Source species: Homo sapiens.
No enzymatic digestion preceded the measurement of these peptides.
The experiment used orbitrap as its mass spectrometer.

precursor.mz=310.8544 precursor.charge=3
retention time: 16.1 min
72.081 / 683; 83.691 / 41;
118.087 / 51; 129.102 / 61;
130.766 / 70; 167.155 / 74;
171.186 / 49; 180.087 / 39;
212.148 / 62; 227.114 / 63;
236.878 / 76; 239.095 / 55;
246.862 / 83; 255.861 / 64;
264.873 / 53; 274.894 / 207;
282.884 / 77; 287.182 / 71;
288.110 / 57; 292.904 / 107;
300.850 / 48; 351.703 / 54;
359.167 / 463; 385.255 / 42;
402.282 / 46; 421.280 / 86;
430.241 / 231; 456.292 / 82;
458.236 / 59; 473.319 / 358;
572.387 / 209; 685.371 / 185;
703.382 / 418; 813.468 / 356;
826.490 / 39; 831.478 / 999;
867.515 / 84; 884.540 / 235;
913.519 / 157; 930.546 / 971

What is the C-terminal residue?
Valine (V)

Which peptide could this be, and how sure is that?
SRDVARKV, firm, 99%

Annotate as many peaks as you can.
mz,ion
118.087,y1
402.282,y3
473.319,y4
572.387,y5
359.167,b3
180.087,b3++
458.236,b4
685.371,b6
813.468,b7
385.255,y3-NH3
456.292,y4-NH3
826.490,y7-NH3
227.114,b2-NH3
430.241,a4
930.546,precursor
72.081,imm V

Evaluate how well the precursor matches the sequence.
theoretical_mz=310.8542; error=+0.8 ppm.

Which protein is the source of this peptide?
Oxysterol-binding protein 1 (OSBP, P22059), residues 620 to 627.

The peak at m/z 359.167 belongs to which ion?
mz=359.167; ion=b3; description=the first 3 residues (SRD), charge 1+